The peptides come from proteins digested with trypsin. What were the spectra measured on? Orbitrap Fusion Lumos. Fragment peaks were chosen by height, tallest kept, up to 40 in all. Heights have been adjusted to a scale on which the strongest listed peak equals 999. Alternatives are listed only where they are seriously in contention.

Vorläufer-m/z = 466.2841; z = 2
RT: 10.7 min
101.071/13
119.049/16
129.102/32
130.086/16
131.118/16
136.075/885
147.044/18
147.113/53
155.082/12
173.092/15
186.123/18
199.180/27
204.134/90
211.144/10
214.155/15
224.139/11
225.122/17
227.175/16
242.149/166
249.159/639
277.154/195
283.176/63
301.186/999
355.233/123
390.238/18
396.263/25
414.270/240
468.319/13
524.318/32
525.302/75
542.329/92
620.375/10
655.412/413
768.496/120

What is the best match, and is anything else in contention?
1. YLLQLPGK (prob. 99%)

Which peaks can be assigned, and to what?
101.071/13 imm Q
119.049/16 unknown
129.102/32 y1-H2O
130.086/16 y1-NH3
131.118/16 unknown
136.075/885 imm Y
147.044/18 unknown
147.113/53 y1
155.082/12 int PG
173.092/15 unknown
186.123/18 y2-H2O
199.180/27 int LL-CO
204.134/90 y2
211.144/10 int LP
214.155/15 int LQ-CO
224.139/11 unknown
225.122/17 unknown
227.175/16 int LL
242.149/166 int LQ
249.159/639 a2
277.154/195 b2
283.176/63 y3-H2O
301.186/999 y3
355.233/123 int LLQ
390.238/18 b3
396.263/25 y4-H2O
414.270/240 y4
468.319/13 int LLQL
524.318/32 unknown
525.302/75 y5-NH3
542.329/92 y5
620.375/10 unknown
655.412/413 y6
768.496/120 y7